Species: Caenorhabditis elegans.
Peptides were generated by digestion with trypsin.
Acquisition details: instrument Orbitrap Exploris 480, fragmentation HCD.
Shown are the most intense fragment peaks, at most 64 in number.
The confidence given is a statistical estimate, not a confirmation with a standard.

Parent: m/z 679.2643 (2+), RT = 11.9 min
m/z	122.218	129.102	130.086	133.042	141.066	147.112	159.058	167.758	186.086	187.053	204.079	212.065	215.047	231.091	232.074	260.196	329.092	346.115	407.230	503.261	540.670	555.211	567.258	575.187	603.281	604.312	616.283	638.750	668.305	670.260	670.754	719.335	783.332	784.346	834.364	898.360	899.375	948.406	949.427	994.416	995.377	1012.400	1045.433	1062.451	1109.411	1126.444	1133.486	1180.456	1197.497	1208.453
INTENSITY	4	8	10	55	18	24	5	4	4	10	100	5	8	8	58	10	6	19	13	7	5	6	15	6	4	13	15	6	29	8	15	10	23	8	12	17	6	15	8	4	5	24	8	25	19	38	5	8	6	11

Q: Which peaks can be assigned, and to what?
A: {"y1 +K": 147.112, "y2 +L": 260.196, "y3 +M[Oxidation]": 407.230, "y4 +C[Carbamidomethyl]": 567.258, "y5 +T": 668.305, "y6 +D": 783.332, "y7 +D": 898.360, "y8 +N": 1012.400, "y9 +N": 1126.444, "b2 +C[Carbamidomethyl]A": 232.074, "b3 +N": 346.115, "b5 +ND": 575.187, "y1-H2O": 129.102, "y1-NH3": 130.086, "y4-CH4SO": 503.261, "y5-CH4SO": 604.312, "y6-CH4SO": 719.335, "y7-CH4SO": 834.364, "y8-CH4SO": 948.406, "y8-NH3": 995.377, "y9-CH4SO": 1062.451, "y9-NH3": 1109.411, "y9-NH3²⁺": 555.211, "y10-CH4SO": 1133.486, "y10-NH3": 1180.456, "b3-NH3": 329.092, "a1": 133.042, "a2": 204.079, "prec-H2O²⁺": 670.260, "int AN": 186.086}

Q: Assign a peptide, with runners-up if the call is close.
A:
1) C[Carbamidomethyl]ANNDDTC[Carbamidomethyl]M[Oxidation]LK: 99%

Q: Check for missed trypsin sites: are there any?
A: Missed sites: 0.